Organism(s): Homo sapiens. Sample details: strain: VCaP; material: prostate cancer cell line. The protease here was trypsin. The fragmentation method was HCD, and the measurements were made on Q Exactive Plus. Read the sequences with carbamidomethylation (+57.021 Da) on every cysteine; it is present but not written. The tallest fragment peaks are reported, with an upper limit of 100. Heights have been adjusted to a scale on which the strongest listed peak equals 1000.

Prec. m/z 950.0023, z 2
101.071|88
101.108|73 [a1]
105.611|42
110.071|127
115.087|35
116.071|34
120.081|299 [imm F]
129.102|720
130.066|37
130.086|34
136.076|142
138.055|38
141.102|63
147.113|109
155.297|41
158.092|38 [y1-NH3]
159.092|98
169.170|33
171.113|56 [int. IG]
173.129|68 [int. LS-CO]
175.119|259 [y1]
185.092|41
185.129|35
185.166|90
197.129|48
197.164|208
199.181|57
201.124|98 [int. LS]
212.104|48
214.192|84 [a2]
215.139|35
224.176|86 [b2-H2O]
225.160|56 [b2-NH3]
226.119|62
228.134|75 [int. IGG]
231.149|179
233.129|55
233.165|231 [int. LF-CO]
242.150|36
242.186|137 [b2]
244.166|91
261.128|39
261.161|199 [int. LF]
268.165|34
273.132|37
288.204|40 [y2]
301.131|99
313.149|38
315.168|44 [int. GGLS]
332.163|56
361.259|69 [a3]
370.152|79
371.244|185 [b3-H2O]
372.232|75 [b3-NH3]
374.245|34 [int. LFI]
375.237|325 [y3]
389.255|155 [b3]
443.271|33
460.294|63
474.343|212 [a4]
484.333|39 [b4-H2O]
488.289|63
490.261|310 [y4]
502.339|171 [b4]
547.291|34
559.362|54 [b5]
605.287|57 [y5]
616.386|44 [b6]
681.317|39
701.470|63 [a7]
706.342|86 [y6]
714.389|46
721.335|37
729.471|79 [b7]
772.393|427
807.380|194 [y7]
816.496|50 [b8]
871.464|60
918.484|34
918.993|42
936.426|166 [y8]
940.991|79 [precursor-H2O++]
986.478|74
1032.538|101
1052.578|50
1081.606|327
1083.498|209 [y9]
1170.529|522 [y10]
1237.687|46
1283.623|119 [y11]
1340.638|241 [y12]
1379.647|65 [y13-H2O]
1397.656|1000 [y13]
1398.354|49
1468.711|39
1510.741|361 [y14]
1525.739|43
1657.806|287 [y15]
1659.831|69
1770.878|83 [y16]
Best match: KLFIGGLSFETTDDSLR (99%)
Monoisotopic mass: 1897.9785 Da; Precursor error: +6.1 ppm; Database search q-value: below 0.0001; Source protein: Heterogeneous nuclear ribonucleoprotein A3 (HNRNPA3, P51991); Position in protein: 36-52; Residues whose order the peaks leave open: none